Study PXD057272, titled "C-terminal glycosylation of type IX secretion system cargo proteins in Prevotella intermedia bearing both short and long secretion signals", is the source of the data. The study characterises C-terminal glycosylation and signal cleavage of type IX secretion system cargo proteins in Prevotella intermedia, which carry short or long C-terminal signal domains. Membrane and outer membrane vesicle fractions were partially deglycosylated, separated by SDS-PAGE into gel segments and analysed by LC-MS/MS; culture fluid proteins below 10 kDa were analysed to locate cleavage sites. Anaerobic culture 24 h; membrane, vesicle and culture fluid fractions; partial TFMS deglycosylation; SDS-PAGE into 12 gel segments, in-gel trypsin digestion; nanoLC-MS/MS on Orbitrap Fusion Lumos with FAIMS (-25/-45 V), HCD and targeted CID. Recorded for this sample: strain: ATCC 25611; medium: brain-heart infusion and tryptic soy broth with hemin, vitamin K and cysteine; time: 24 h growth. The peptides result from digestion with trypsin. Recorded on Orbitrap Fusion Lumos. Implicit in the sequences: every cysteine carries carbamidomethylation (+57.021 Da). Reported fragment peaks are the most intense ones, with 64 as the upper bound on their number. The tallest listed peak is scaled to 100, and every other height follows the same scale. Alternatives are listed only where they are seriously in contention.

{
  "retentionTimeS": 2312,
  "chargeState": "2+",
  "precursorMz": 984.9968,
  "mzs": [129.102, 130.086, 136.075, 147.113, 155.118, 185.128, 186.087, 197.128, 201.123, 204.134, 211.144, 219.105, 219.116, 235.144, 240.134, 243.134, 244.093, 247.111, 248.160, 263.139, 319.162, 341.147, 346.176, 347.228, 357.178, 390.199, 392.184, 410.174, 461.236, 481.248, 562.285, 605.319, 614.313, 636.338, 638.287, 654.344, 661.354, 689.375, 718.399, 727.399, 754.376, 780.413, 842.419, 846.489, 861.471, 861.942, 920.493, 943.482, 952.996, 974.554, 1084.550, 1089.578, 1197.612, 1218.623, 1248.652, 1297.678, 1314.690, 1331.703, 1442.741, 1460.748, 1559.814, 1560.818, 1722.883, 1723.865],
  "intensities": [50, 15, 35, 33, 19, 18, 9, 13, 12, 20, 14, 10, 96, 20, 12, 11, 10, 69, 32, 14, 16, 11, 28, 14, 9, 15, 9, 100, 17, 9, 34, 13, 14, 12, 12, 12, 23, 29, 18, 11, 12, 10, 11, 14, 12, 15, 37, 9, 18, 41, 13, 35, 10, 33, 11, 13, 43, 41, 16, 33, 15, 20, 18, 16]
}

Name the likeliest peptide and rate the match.
* M[Oxidation]VYVELEDGAKLEEVTK (99%)

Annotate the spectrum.
m/z 410.174: b3
m/z 219.116: a2
m/z 247.111: b2
m/z 129.102: y1-H2O
m/z 1314.690: y12-NH3
m/z 1331.703: y12
m/z 974.554: y9
m/z 136.075: Y immonium
m/z 1089.578: y10
m/z 1218.623: y11
m/z 1460.748: y13
m/z 147.113: y1
m/z 248.160: y2
m/z 346.176: b3-CH4SO
m/z 1560.818: y14 13C
m/z 235.144: int. VY-CO
m/z 1722.883: y15
m/z 952.996: parent-CH4SO 2+
m/z 718.399: y6
m/z 1442.741: y13-H2O
m/z 861.942: y15 2+
m/z 130.086: y1-NH3
m/z 1559.814: y14
m/z 263.139: int. VY
m/z 347.228: y3
m/z 846.489: y7
m/z 605.319: y5
m/z 201.123: int. VT
m/z 638.287: b5
m/z 243.134: int. EL
m/z 244.093: int. DGA
m/z 780.413: y14 2+
m/z 392.184: int. YVE

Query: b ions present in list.
b2, b3 and b5.

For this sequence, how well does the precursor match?
Theoretical m/z 984.9954; mass error +1.5 ppm.

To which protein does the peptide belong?
Meso-diaminopimelate D-dehydrogenase (CLI71_10825, A0A0S3UJ72), residues 182 to 198; number of other genes with the same peptide: 5.